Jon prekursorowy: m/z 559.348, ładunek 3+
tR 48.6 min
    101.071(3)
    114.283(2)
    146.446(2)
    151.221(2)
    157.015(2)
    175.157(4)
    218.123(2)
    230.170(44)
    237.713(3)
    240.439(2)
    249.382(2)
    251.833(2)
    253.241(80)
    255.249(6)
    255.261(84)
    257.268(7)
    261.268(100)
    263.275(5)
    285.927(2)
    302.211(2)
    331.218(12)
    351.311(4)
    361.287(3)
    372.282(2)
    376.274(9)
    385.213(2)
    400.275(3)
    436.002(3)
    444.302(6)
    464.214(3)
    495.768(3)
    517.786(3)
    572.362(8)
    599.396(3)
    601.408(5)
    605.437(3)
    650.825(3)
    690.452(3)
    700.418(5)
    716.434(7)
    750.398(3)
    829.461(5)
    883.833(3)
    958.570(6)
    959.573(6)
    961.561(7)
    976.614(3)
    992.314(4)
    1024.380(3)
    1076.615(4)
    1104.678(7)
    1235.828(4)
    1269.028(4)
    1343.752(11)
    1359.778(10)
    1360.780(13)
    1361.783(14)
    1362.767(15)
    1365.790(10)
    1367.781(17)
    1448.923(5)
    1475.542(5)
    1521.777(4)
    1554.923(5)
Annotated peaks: imm(Q) = 101.071, intact tag = 230.170, b1 = 331.218, y1 = 376.274, b2 = 444.302, b3 = 572.362, b4 = 700.418, b5 = 829.461, y4 = 976.614, y5 = 1104.678
Proposed peptides:
  (tmt)-TIQQENK(tmt)K(tmt) | 90%
PTMs: a TMT 6/10/11-plex tag on the N-terminus, a TMT 6/10/11-plex tag on K7 and a TMT 6/10/11-plex tag on K8
Theoretical neutral mass: 1675.0237 Da
Explained intensity: 17%
Backbone bonds with an ion: 6 of 7
Order taken from the database: N6-K7

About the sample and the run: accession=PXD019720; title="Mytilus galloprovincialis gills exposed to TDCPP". The analysed material came from Mytilus galloprovincialis. The sample: run type: fraction series; material: gills; mixed conditions: control, solvent control (acetone) and TDCPP 10 µg/L at 7 and 28 days; extract: high pH reversed-phase peptide fraction; fraction: fraction 5. Cleavage enzyme: trypsin. Spectrometer: LTQ Orbitrap Elite.